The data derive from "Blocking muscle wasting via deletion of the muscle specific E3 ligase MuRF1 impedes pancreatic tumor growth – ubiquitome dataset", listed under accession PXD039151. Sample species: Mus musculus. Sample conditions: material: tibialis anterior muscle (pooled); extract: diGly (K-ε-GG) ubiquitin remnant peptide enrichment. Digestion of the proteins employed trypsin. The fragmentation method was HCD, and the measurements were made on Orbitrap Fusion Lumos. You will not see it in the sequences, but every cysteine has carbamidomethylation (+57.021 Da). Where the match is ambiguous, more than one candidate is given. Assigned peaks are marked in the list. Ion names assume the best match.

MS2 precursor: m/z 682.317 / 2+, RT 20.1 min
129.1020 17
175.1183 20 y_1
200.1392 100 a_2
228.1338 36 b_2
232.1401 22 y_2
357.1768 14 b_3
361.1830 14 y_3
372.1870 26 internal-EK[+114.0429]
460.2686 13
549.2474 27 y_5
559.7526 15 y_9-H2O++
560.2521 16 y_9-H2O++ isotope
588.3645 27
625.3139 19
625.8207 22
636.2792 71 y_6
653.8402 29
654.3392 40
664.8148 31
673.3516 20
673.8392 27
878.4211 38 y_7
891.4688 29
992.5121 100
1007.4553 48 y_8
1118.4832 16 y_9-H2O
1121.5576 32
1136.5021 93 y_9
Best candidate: NIEEK[+114.0429]SGMEGR (99%)
Theoretical neutral mass: 1362.6198 Da
Matched intensity: 58%
Bond coverage: 8 of 10
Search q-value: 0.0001
Taxon: Mus musculus
Residues whose order the peaks leave open: N1-I2, G7-M8